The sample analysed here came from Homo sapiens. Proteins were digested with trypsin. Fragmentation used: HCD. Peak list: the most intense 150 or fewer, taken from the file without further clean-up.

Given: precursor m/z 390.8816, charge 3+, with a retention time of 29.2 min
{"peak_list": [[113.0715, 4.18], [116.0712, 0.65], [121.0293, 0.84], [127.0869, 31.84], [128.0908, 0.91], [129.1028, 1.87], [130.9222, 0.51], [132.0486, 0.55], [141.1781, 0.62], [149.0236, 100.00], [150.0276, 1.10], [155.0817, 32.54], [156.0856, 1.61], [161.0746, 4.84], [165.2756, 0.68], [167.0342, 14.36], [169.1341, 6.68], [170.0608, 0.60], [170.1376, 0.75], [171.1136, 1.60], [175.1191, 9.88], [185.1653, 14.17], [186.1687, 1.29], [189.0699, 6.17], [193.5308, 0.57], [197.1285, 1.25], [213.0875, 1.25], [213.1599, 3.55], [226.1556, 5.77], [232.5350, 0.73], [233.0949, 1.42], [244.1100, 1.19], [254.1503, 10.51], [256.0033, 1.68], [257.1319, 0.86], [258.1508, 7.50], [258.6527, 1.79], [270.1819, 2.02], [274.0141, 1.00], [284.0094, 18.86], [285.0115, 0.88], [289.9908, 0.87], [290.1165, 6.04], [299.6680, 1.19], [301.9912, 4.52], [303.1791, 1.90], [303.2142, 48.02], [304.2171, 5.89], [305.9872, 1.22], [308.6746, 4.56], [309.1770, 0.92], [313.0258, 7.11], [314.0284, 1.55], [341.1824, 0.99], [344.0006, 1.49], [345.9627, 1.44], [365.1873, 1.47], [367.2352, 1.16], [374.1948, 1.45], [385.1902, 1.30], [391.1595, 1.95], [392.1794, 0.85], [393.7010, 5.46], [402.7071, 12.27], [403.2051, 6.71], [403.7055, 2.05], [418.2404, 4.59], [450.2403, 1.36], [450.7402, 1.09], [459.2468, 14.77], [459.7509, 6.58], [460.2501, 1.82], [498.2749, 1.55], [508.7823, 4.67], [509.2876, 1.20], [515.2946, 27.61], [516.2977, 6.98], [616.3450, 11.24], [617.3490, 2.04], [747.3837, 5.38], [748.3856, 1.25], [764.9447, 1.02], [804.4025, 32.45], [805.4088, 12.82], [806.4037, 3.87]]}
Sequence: GPVIGMTPDKR (99%)
Molecular formula: C50H87N15O15S | Calculated monoisotopic mass: 1169.6227 Da | Precursor error: +0.2 ppm | Intensity explained: 68% | Bonds covered: 9 of 10 | Protein's organism: Homo sapiens
Marked peaks: 303.2142 = y2+ | 155.0817 = b2+ | 804.4025 = y7+ | 127.0869 = a2+ | 515.2946 = y4+ | 459.2468 = y8++ | 185.1653 = internal VI-CO | 805.4088 = y7+ iso1 | 402.7071 = y7++ | 616.3450 = y5+ | 254.1503 = b3+ | 175.1191 = y1+ | 258.1508 = y4++ | 516.2977 = y4+ iso1 | 403.2051 = y7++ iso1 | 169.1341 = internal PV-CO | 459.7509 = y8++ iso1 | 189.0699 = internal GM | 290.1165 = internal GMT | 304.2171 = y2+ iso1 | 226.1556 = a3+ | 393.7010 = y7-H2O++ | 747.3837 = y6+ | 161.0746 = internal GM-CO | 508.7823 = y9++ | 418.2404 = y3+ | 308.6746 = y5++ | 213.1599 = internal VI | 403.7055 = y7++ iso2 | 617.3490 = y5+ iso1 | 270.1819 = internal VIG | 460.2501 = y8++ iso2 | 258.6527 = y4++ iso1 | 156.0856 = b2+ iso1 | 171.1136 = internal IG | 498.2749 = internal PVIGM | 365.1873 = y6-H2O++ | 374.1948 = y6++ | 233.0949 = internal MT | 450.2403 = y8-H2O++ | 186.1687 = internal VI-CO iso1 | 197.1285 = internal PV | 748.3856 = y6+ iso1 | 213.0875 = internal PD | 509.2876 = y9++ iso1 | 299.6680 = y5-H2O++ | 367.2352 = b4+ | 450.7402 = y8-H2O++ iso1 | 341.1824 = internal PDK | 309.1770 = y5++ iso1 | 128.0908 = a2+ iso1 | 170.1376 = internal PV-CO iso1